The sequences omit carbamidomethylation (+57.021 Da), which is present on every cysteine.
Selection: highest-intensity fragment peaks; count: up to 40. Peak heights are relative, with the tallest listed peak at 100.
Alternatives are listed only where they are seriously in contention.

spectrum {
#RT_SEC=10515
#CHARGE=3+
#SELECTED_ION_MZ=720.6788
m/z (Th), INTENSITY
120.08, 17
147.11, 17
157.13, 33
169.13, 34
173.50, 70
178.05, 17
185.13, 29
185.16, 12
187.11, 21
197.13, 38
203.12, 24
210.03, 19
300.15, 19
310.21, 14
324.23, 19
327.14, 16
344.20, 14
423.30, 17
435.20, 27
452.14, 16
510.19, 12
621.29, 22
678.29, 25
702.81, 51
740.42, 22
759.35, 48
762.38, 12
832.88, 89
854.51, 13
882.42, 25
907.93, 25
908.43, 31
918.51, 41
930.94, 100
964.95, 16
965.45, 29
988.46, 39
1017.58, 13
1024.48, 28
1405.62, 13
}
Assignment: LADPVFIGFCVLQGADCGAK with a sodium ion in place of a proton (+21.982 Da) (unlocalised)
Estimated confidence: weak
Precursor neutral mass: 2159.015 Da
Fragment assignments:
120.08  Imm-F
147.11  y1
157.13  a2
169.13  internal PV-CO
185.13  b2
197.13  internal PV
300.15  b3
344.20  internal PVF
435.20  y4
702.81  y13 2+
759.35  y14 2+
832.88  y15 2+
882.42  y16 2+
930.94  y17 2+
988.46  y18 2+

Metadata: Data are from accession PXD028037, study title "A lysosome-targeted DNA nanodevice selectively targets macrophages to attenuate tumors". Taxonomy: Mus musculus. Digestion enzyme: trypsin. The instrument was Orbitrap Fusion Lumos, and the fragmentation method was HCD.